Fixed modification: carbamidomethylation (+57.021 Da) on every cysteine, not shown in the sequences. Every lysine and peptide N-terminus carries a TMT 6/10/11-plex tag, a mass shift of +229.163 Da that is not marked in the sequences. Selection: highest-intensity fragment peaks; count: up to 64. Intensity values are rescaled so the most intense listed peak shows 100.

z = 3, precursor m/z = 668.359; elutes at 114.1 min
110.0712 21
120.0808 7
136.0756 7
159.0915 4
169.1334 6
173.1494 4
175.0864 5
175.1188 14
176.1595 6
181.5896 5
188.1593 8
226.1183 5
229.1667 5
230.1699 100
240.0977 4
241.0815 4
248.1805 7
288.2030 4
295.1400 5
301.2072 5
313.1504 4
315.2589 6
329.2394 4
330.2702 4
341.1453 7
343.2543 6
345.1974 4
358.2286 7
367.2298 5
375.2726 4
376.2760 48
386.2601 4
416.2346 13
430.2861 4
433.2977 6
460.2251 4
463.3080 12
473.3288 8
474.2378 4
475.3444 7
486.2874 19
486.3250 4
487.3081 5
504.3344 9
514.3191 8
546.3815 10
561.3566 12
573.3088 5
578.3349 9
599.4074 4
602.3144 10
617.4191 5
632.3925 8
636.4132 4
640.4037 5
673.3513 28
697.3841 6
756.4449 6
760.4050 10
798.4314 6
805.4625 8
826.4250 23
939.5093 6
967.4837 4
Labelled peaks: 376.2760 = y1, 504.3344 = y2, 561.3566 = y3, 632.3925 = y4, 301.2072 = b1, 416.2346 = b2, 602.3144 = b3, 673.3513 = b4, 486.3250 = y2-H2O, 487.3081 = y2-NH3, 573.3088 = y10-NH3^2+, 967.4837 = b8-H2O, 226.1183 = int(PAG), 313.1504 = int(PAGS), 159.0915 = W immonium, 230.1699 = cleaved tag
What it could be:
1. ADWAPAGSLSGEAGQK 99%
PTMs: only the fixed ones; Backbone bonds with an ion: 8 of 15; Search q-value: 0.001; Observed mass: 2002.055 Da

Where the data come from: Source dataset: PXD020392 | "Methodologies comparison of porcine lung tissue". The sample originates from Sus scrofa domesticus. Sample conditions: material: lung tissue; tmt mix: control and hydrogen sulfide inhalation lung samples; fraction: fraction 4. Digestion enzyme: trypsin. Mass spectrometer Orbitrap Fusion Lumos, fragmentation HCD.